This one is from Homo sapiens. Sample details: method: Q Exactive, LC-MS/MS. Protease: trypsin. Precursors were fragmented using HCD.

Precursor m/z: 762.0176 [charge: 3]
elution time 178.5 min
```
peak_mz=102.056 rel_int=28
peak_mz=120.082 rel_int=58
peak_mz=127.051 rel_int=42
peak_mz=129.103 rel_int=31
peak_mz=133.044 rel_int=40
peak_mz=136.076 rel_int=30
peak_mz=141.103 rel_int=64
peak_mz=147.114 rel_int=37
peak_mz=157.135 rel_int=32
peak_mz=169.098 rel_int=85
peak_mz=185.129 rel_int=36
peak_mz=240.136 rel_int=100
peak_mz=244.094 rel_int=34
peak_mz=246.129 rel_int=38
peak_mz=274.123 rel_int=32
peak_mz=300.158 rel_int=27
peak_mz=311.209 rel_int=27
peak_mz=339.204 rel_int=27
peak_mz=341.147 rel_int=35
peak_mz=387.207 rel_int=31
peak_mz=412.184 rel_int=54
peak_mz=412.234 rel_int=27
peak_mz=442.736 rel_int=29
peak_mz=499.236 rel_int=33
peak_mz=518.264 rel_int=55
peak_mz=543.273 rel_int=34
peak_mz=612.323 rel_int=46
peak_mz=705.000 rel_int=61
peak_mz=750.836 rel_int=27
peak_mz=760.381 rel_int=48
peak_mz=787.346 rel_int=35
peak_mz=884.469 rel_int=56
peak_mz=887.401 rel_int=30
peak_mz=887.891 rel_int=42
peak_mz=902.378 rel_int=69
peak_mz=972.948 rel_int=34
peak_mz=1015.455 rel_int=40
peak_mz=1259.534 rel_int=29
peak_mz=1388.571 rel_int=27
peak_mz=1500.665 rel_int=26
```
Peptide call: GN[+0.9840]PAAVC[+57.0215]LLENELDEDMHQK
Estimated confidence: 80%
Lower-ranked matches: GNPAAVC[+57.0215]LLEN[+0.9840]ELDEDMHQK [15%]
Neutral mass: 2283.031 Da
Peaks accounted for (best match):
| m/z | ion |
|---|---|
| 147.114 | y1 |
| 412.234 | y3 |
| 543.273 | y4 |
| 787.346 | y6 |
| 902.378 | y7 |
| 1015.455 | y8 |
| 1500.665 | y12 |
| 750.836 | y12++ |
| 887.401 | y14++ |
| 341.147 | b4 |
| 412.184 | b5 |
| 129.103 | y1-H2O |
| 240.136 | internal PAA |
| 339.204 | internal PAAV |
| 387.207 | internal C[+57.0215]LL |
| 499.236 | internal PAAVC[+57.0215] |
| 612.323 | internal PAAVC[+57.0215]L |
| 102.056 | Imm-E |
| 133.044 | Imm-C(cam) |